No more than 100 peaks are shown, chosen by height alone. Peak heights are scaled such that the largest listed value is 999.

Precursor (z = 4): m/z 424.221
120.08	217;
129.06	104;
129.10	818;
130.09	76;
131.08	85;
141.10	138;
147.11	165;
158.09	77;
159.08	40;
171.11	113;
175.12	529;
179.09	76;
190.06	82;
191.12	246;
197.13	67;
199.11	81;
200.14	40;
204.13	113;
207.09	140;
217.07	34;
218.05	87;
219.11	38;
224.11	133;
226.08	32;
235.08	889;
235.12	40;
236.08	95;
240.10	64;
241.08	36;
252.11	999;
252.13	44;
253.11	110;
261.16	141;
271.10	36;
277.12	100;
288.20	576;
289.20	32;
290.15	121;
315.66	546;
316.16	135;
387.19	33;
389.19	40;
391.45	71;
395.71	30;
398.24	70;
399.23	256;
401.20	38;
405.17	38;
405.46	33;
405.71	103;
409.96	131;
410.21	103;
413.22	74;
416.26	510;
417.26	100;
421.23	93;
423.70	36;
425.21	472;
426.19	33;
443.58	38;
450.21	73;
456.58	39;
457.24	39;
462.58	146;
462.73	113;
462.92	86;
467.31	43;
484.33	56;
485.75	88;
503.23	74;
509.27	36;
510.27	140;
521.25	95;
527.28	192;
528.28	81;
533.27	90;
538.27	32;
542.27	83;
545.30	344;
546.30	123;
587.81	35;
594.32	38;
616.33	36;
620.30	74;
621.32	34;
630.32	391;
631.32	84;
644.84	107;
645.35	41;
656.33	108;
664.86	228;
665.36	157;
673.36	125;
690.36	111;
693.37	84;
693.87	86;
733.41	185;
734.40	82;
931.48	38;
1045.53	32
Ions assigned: 175.12 y1 | 288.20 y2 | 416.26 y3 | 545.30 y4 | 1045.53 y7 | 673.36 y10²⁺ | 395.71 y12⁴⁺ | 252.11 b2 | 450.21 b4 | 521.25 b5 | 158.09 y1-NH3 | 399.23 y3-NH3 | 528.28 y4-NH3 | 235.08 b2-NH3 | 503.23 b5-H2O | 224.11 a2 | 171.11 internal-PT-CO | 199.11 internal-PT | 200.14 internal-AK | 235.12 internal-HP | 398.24 internal-PTAK | 527.28 internal-PTAKE | 236.08 b2-NH3 13C | 253.11 b2 13C | 289.20 y2 13C | 417.26 y3 13C
Top candidate: NHPTAKEEK[+114.0429]EQLR
Reliability: 0.85
Modifications: a diglycine remnant of ubiquitin on K9
Formula: C70H116N24O25
Calculated monoisotopic mass: 1692.8543 Da
Share of listed intensity explained: 41%
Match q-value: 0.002
Protein: Protein PAL1 (PAL1, Q05518)

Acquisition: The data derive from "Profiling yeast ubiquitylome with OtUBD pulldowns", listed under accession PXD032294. The sample was taken from Saccharomyces cerevisiae. Cleavage enzyme: trypsin. These spectra were measured on Q Exactive.